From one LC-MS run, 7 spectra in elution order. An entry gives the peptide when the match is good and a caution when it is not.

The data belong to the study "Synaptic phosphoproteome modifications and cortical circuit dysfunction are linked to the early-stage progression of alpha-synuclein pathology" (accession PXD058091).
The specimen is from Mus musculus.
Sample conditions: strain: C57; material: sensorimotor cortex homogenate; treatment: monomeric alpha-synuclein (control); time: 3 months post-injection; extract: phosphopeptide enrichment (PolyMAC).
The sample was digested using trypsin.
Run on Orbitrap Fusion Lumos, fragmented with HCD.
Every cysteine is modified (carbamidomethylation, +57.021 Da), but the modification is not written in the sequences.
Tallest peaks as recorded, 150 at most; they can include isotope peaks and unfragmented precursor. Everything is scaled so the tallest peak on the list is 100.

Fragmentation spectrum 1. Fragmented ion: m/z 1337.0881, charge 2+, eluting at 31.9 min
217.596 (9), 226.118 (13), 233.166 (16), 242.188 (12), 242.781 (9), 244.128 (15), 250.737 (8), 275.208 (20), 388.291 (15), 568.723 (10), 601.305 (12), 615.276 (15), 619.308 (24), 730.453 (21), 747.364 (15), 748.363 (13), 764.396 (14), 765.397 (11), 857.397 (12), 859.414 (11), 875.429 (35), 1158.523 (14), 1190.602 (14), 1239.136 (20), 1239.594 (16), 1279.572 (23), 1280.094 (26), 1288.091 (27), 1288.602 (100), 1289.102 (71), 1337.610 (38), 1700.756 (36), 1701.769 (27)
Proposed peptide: FIDKDQQPS[Phospho]GSEGEDDDAEAALKK
Estimated confidence: 0.45
Other possibilities: FIDKDQQPSGS[Phospho]EGEDDDAEAALKK (confidence 0.45)
The fragments leave the site open.
Peak annotations, taking the likeliest candidate: 233.17 a2+, 275.21 y2+, 388.29 y3+, 601.31 b5-H2O+, 619.31 b5+, 730.45 y7+, 747.36 b6+, 748.36 b6+ iso1, 875.43 b7+, 1288.09 precursor-H3PO4++, 1700.76 y17-H3PO4+, 1701.77 y17-H3PO4+ iso1

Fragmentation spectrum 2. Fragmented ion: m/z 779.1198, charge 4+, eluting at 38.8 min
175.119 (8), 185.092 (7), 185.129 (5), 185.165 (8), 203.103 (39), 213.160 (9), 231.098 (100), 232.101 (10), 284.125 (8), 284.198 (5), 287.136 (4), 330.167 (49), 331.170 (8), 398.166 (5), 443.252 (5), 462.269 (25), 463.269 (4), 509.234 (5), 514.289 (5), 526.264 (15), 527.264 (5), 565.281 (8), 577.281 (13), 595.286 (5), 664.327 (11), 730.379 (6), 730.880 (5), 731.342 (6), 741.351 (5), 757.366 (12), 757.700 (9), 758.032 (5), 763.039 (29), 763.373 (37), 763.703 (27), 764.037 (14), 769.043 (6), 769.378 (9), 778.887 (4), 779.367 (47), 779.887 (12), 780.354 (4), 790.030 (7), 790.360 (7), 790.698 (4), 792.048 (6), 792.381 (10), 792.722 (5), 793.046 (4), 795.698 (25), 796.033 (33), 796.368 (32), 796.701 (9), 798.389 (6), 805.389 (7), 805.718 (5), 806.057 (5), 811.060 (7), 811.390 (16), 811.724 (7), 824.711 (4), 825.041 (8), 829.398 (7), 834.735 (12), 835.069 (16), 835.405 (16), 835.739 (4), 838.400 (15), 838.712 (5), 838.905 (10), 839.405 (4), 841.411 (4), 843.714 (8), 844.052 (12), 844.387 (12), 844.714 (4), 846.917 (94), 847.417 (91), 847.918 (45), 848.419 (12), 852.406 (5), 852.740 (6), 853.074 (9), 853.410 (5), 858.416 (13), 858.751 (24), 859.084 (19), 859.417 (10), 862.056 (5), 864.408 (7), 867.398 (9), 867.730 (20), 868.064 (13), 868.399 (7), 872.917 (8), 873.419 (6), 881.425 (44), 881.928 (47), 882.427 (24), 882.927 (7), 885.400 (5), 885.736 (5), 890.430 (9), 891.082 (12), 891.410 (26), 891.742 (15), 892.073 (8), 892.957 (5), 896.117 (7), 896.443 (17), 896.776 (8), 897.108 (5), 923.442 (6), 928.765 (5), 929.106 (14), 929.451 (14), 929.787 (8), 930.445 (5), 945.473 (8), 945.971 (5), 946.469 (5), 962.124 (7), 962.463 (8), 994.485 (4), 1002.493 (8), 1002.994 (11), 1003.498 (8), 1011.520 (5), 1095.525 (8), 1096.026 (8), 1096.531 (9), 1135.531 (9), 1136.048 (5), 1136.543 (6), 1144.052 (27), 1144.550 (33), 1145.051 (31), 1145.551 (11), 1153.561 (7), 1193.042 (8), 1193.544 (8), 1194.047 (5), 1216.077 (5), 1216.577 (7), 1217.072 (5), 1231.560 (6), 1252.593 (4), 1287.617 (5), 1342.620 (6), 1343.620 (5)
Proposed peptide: TEVLAAGSPGENKS[Phospho]PPRPCGLNHSDSLSR
Estimated confidence: 0.99
Peak annotations: 175.12 y1+, 185.09 int. SP, 185.13 int. LA, 185.17 int. VL-CO, 203.10 a2+, 213.16 int. VL, 231.10 b2+, 232.10 b2+ iso1, 284.13 int. PGE, 284.20 int. VLA, 287.14 int. AAGS, 330.17 b3+, 331.17 b3+ iso1, 398.17 int. PGEN, 443.25 b4+, 462.27 y4+, 463.27 y4+ iso1, 514.29 b5+, 526.26 int. PGENK, 527.26 int. PGENK iso1, 664.33 y6+, 741.35 y13-NH3++, 795.70 y21+++, 796.03 y21+++ iso1, 796.37 y21+++ iso2, 796.70 y21+++ iso3, 798.39 y14++, 824.71 y22+++, 825.04 y22+++ iso1, 838.40 y15-NH3++, 838.91 y15-NH3++ iso1, 839.41 y15-NH3++ iso2, 843.71 y23+++, 844.05 y23+++ iso1, 844.39 y23+++ iso2, 846.92 y15++, 847.42 y15++ iso1, 847.92 y15++ iso2, 848.42 y15++ iso3, 867.40 y24+++, 867.73 y24+++ iso1, 868.06 y24+++ iso2, 868.40 y24+++ iso3, 881.43 y16-H3PO4++, 881.93 y16-H3PO4++ iso1, 882.43 y16-H3PO4++ iso2, 882.93 y16-H3PO4++ iso3, 891.08 y25+++, 891.41 y25+++ iso1, 891.74 y25+++ iso2, 892.07 y25+++ iso3, 928.77 y26+++, 929.11 y26+++ iso1, 945.47 y17-H3PO4++, 945.97 y17-H3PO4++ iso1, 946.47 y17-H3PO4++ iso2, 994.49 b11-H2O+, 1002.49 y18-H3PO4++, 1002.99 y18-H3PO4++ iso1, 1003.50 y18-H3PO4++ iso2, 1095.53 y20-H3PO4++, 1096.03 y20-H3PO4++ iso1, 1096.53 y20-H3PO4++ iso2, 1144.05 y21-H3PO4++, 1144.55 y21-H3PO4++ iso1, 1145.05 y21-H3PO4++ iso2, 1145.55 y21-H3PO4++ iso3, 1193.04 y21++, 1193.54 y21++ iso1, 1194.05 y21++ iso2, 1216.08 y23-H3PO4++, 1216.58 y23-H3PO4++ iso1, 1217.07 y23-H3PO4++ iso2, 1342.62 y12+, 1343.62 y12+ iso1

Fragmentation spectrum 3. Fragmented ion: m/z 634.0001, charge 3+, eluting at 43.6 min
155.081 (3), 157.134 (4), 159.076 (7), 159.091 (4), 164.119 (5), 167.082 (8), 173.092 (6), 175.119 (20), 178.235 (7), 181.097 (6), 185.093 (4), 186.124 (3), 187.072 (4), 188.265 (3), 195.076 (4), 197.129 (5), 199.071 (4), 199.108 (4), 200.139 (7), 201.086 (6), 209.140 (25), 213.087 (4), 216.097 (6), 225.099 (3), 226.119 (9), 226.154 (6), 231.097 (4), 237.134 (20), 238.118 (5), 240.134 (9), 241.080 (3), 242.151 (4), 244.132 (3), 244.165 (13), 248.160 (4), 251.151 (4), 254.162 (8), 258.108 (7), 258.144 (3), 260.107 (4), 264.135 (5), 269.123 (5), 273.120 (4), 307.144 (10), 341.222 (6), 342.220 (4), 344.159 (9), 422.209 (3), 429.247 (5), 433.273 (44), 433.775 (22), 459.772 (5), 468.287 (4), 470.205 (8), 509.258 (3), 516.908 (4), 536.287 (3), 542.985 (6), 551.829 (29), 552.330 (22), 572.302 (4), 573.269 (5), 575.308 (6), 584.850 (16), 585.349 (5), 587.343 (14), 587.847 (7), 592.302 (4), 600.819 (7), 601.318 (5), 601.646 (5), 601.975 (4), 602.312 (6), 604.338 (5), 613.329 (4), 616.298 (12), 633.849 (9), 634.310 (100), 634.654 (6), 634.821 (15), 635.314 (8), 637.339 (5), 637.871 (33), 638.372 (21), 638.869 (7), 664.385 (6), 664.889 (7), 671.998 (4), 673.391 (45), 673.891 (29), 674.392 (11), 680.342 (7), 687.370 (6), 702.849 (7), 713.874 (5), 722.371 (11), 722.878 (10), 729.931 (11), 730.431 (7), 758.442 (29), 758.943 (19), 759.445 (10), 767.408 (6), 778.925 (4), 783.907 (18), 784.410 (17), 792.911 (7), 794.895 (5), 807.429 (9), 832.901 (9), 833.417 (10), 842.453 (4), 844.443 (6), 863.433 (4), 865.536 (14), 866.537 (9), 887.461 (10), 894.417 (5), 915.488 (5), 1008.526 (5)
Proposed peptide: ASQGLATAPAS[Phospho]PPVLQRR
Estimated confidence: 0.99
Peak annotations: 159.08 b2+, 175.12 y1+, 240.13 int. APA, 242.15 int. GLA, 269.12 b3-H2O+, 273.12 int. SQG, 344.16 b4+, 433.27 y7++, 433.78 y7++ iso1, 551.83 y10-H3PO4++, 552.33 y10-H3PO4++ iso1, 587.34 y11-H3PO4++, 587.85 y11-H3PO4++ iso1, 592.30 y10-NH3++, 600.82 y10++, 601.32 y10++ iso1, 637.87 y12-H3PO4++, 638.37 y12-H3PO4++ iso1, 638.87 y12-H3PO4++ iso2, 673.39 y13-H3PO4++, 673.89 y13-H3PO4++ iso1, 674.39 y13-H3PO4++ iso2, 713.87 y13-NH3++, 722.37 y13++, 722.88 y13++ iso1, 729.93 y14-H3PO4++, 730.43 y14-H3PO4++ iso1, 758.44 y15-H3PO4++, 758.94 y15-H3PO4++ iso1, 759.45 y15-H3PO4++ iso2, 778.93 y14++, 807.43 y15++, 863.43 b17++, 865.54 y7+, 866.54 y7+ iso1

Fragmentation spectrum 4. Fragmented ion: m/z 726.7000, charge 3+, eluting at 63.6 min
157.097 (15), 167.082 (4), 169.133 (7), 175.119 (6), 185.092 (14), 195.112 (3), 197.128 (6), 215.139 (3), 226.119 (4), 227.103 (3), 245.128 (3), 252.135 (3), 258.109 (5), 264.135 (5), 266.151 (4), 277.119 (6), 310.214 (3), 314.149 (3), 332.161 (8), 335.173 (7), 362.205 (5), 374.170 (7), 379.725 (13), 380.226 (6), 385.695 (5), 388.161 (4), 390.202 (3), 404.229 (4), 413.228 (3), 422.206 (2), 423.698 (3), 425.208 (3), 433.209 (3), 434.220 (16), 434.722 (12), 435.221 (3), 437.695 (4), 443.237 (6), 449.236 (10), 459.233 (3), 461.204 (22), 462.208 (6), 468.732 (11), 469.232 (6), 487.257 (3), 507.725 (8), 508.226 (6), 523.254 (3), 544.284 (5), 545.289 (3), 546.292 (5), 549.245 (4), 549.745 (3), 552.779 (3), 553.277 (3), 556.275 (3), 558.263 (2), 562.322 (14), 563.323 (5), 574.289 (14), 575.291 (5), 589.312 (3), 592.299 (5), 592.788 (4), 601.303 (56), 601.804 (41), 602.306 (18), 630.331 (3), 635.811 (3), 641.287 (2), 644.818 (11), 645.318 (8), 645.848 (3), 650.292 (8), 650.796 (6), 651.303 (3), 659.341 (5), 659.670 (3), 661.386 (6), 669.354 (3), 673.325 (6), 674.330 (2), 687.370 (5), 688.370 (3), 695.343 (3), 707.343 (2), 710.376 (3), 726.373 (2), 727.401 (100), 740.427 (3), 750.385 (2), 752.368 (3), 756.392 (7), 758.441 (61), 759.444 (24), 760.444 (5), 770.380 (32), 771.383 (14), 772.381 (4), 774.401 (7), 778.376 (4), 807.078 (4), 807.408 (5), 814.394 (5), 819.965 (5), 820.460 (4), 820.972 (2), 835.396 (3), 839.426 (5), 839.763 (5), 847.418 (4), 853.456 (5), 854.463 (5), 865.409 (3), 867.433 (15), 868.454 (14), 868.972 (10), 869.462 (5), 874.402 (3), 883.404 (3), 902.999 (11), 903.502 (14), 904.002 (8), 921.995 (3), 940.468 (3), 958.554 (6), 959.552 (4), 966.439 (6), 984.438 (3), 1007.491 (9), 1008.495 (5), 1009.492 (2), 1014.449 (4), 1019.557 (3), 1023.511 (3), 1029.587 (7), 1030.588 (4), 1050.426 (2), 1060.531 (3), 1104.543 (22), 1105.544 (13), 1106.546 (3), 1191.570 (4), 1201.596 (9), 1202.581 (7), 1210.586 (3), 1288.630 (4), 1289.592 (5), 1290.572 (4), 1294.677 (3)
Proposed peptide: SSTPS[Phospho]PERQVASIPVLSGGTK
Estimated confidence: 0.95
Peak annotations: 258.11 b3-H2O+, 310.21 int. IPV, 362.21 y4+, 379.73 y8++, 380.23 y8++ iso1, 449.24 y5+, 562.32 y6+, 563.32 y6+ iso1, 661.39 y7+, 710.38 b14-H3PO4++, 740.43 y8-H2O+, 758.44 y8+, 759.44 y8+ iso1, 760.44 y8+ iso2, 819.97 y16++, 820.46 y16++ iso1, 854.46 y17-H3PO4++, 903.00 y18-H3PO4++, 903.50 y18-H3PO4++ iso1, 904.00 y18-H3PO4++ iso2, 958.55 y10+, 959.55 y10+ iso1, 1007.49 b20-H2O++, 1029.59 y11+, 1030.59 y11+ iso1, 1050.43 b9+

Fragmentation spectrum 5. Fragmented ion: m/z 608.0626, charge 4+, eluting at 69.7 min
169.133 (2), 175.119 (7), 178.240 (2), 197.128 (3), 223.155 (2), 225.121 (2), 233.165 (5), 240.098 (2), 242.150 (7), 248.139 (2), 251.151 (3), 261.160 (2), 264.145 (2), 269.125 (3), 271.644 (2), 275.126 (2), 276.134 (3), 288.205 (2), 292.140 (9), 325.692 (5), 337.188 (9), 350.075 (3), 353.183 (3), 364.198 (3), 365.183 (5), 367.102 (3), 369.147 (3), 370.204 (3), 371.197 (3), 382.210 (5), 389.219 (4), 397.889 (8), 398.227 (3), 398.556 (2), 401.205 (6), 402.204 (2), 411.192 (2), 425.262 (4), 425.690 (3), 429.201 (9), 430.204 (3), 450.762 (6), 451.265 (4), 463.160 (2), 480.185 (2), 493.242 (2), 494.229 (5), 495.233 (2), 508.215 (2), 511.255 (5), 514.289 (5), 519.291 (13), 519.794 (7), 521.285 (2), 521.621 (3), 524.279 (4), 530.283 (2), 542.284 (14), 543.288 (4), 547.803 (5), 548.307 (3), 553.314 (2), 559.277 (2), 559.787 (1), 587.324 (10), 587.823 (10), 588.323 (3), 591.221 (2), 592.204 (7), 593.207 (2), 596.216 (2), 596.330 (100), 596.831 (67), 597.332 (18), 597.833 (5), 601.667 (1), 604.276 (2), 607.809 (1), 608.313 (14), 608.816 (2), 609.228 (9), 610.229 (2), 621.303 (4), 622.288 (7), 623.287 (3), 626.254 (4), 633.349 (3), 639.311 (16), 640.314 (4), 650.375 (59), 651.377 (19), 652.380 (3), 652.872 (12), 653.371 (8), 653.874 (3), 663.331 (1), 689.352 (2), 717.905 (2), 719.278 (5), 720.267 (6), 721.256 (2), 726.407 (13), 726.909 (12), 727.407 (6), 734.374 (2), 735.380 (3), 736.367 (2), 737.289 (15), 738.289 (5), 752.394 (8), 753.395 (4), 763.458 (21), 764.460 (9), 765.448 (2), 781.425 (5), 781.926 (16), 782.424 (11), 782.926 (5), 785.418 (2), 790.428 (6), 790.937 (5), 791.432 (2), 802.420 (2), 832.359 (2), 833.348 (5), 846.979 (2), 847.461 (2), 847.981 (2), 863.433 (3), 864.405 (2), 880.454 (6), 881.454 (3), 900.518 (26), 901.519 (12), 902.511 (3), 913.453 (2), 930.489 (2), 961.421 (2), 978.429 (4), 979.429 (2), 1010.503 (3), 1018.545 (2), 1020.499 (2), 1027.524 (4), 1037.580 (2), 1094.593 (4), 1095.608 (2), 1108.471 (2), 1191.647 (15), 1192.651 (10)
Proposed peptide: QGT[Phospho]LEQLQFIPGHHLPQHLR
Estimated confidence: 0.99
Peak annotations: 175.12 y1+, 223.16 int. HL-CO, 233.17 int. FI-CO, 242.15 int. QL, 248.14 int. QF-CO, 251.15 int. HL, 261.16 int. FI, 269.13 b3-H3PO4+, 275.13 int. HH, 276.13 int. QF, 288.21 y2+, 292.14 int. PGH, 325.69 y5++, 350.08 b3-NH3+, 367.10 b3+, 382.21 b4-H3PO4+, 389.22 int. LQF, 397.89 y10+++, 398.23 y10+++ iso1, 425.26 y3+, 429.20 int. PGHH, 430.20 int. PGHH iso1, 450.76 y7++, 451.27 y7++ iso1, 463.16 b4-NH3+, 480.19 b4+, 511.26 b5-H3PO4+, 519.29 y8++, 519.79 y8++ iso1, 542.28 int. PGHHL, 543.29 int. PGHHL iso1, 547.80 y9++, 548.31 y9++ iso1, 553.31 y4+, 591.22 b5-H2O+, 592.20 b5-NH3+, 593.21 b5-NH3+ iso1, 596.33 y10++, 596.83 y10++ iso1, 597.33 y10++ iso2, 597.83 y10++ iso3, 633.35 y5-NH3+, 639.31 b6-H3PO4+, 640.31 b6-H3PO4+ iso1, 650.38 y5+, 651.38 y5+ iso1, 652.38 y5+ iso2, 652.87 y11++, 653.37 y11++ iso1, 653.87 y11++ iso2, 719.28 b6-H2O+, 720.27 b6-NH3+, 726.41 y12++, 726.91 y12++ iso1, 727.41 y12++ iso2, 737.29 b6+, 738.29 b6+ iso1, 752.39 b7-H3PO4+, 753.40 b7-H3PO4+ iso1, 763.46 y6+, 764.46 y6+ iso1, 781.93 y13-NH3++, 782.42 y13-NH3++ iso1, 782.93 y13-NH3++ iso2, 790.43 y13++, 790.94 y13++ iso1, 791.43 y13++ iso2, 832.36 b7-H2O+, 833.35 b7-NH3+, 846.98 y14++, 880.45 b8-H3PO4+, 881.45 b8-H3PO4+ iso1, 900.52 y7+, 901.52 y7+ iso1, 978.43 b8+, 979.43 b8+ iso1, 1027.52 b9-H3PO4+, 1037.58 y8+, 1094.59 y9+, 1108.47 b9-NH3+, 1191.65 y10+, 1192.65 y10+ iso1

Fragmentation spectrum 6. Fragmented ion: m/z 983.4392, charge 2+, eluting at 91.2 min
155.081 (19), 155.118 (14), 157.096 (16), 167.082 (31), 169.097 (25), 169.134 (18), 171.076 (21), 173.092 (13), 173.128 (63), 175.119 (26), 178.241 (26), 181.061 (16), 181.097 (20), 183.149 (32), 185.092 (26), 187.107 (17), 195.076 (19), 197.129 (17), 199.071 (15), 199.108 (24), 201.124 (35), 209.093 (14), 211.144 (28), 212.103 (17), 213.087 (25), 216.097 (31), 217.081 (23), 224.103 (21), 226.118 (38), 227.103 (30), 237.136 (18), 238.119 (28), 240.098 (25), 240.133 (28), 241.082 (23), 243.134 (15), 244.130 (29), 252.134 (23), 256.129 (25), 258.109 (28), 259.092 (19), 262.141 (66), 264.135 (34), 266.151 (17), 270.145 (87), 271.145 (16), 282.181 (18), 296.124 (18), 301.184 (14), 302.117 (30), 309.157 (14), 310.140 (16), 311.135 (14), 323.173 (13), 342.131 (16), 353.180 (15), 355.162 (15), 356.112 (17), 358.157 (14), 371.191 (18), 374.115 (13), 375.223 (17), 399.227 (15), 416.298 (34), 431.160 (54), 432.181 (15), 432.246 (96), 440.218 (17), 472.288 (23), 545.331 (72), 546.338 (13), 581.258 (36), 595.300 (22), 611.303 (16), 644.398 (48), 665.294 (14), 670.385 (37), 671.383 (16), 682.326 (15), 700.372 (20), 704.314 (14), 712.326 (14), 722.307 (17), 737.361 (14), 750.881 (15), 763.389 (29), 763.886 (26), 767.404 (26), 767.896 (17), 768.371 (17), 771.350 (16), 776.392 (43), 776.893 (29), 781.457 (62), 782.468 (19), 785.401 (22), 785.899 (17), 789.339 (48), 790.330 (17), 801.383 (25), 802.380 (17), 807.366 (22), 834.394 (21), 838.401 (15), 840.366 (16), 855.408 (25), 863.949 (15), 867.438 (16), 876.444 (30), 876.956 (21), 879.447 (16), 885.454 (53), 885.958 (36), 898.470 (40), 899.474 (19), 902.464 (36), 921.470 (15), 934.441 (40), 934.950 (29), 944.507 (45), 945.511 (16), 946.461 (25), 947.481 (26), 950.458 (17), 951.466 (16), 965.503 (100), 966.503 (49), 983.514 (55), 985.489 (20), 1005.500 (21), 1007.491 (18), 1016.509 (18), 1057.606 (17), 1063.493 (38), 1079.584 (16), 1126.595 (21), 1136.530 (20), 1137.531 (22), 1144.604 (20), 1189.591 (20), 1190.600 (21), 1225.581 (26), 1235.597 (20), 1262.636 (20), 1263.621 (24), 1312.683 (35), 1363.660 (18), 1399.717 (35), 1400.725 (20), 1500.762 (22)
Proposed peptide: SLS[Phospho]TSGES[Phospho]LYHVLGLDK
Estimated confidence: 0.75
Other possibilities: SLST[Phospho]SGES[Phospho]LYHVLGLDK (confidence 0.10); SLS[Phospho]TS[Phospho]GESLYHVLGLDK (confidence 0.05)
The fragments leave the site open.
Peak annotations, taking the likeliest candidate: 173.13 a2+, 201.12 b2+, 244.13 y2-H2O+, 262.14 y2+, 270.15 b3-H3PO4+, 271.15 b3-H3PO4+ iso1, 371.19 b4-H3PO4+, 375.22 y3+, 399.23 int. LGLD, 432.25 y4+, 545.33 y5+, 546.34 y5+ iso1, 644.40 y6+, 700.37 y13-H3PO4++, 781.46 y7+, 834.39 y15-H3PO4++, 934.44 precursor-H3PO4++, 934.95 precursor-H3PO4++ iso1, 1057.61 y9+, 1312.68 y12-H3PO4+, 1399.72 y13-H3PO4+, 1400.73 y13-H3PO4+ iso1, 1500.76 y14-H3PO4+

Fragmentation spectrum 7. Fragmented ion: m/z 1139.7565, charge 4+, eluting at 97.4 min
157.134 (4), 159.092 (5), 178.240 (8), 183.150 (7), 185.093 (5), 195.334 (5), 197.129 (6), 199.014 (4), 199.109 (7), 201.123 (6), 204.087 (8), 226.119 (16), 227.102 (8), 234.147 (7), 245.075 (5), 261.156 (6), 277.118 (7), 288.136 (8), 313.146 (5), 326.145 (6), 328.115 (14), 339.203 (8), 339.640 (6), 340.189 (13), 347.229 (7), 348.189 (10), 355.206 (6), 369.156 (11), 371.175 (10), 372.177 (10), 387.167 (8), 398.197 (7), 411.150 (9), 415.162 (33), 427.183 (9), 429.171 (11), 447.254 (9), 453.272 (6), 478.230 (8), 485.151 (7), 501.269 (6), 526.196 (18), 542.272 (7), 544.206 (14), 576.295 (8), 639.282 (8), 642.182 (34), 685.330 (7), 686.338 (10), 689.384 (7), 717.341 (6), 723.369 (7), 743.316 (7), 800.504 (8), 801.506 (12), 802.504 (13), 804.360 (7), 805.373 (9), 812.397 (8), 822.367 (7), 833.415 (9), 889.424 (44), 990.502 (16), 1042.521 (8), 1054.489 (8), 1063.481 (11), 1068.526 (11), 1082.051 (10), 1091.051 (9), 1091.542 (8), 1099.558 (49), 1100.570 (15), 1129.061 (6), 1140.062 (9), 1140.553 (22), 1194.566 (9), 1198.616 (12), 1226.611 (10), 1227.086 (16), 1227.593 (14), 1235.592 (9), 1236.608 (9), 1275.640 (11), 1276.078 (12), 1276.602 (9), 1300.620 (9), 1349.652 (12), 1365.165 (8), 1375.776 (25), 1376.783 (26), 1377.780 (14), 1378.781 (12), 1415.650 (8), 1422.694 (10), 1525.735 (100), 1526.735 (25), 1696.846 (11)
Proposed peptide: ESETFS[Phospho]DSS[Phospho]PIEIIDEFPTFVSAKDDSPKEYTDLEVSNK
Estimated confidence: 0.10
Other possibilities: ESETFSDS[Phospho]S[Phospho]PIEIIDEFPTFVSAKDDSPKEYTDLEVSNK (confidence 0.10); ES[Phospho]ETFSDSS[Phospho]PIEIIDEFPTFVSAKDDSPKEYTDLEVSNK (confidence 0.05); ESETFSDSS[Phospho]PIEIIDEFPTFVSAKDDS[Phospho]PKEYTDLEVSNK (confidence 0.05); something else (confidence 0.70)
The fragments leave the site open.
Peak annotations, taking the likeliest candidate: 261.16 y2+, 328.12 b3-H2O+, 348.19 y3+, 429.17 b4-H2O+, 447.25 y4+, 542.27 y14+++, 576.30 y5+, 689.38 y6+, 804.36 y14-NH3++, 1054.49 y19-NH3++, 1068.53 y9+, 1226.61 y22-H2O++, 1227.09 y22-NH3++, 1227.59 y22-NH3++ iso1, 1235.59 y22++, 1300.62 y23-NH3++, 1365.17 y24-NH3++, 1422.69 y12+